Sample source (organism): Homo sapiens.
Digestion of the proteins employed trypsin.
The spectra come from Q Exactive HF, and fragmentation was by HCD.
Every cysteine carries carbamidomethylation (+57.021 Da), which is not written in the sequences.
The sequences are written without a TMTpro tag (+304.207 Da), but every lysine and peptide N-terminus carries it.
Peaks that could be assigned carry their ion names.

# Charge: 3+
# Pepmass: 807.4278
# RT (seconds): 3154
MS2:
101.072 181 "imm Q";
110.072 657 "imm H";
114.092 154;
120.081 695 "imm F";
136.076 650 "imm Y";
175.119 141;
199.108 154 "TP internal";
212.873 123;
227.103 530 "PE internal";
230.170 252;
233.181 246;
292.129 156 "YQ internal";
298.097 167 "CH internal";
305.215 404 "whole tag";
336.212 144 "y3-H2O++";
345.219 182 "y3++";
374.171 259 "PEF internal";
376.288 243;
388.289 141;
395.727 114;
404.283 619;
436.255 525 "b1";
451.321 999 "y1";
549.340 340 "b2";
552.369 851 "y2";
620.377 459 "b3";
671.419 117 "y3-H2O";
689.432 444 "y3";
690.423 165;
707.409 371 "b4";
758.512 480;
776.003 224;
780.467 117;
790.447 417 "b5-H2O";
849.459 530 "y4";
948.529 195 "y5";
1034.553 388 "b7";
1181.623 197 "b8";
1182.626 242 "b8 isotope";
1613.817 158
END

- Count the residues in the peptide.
  The peptide has 15 residues.

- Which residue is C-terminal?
  Lysine, written K.

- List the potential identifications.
  MLASTPEFYQVCHTK, 99%

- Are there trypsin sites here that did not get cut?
  There are none.

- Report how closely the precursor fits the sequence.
  The theoretical value, m/z 807.4248, yields a relative error of +3.7 ppm.

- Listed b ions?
  b1, b2, b3, b4, b7 and b8.

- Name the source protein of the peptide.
  Actin-related protein 3 (ACTR3, P61158), residues 383 to 397.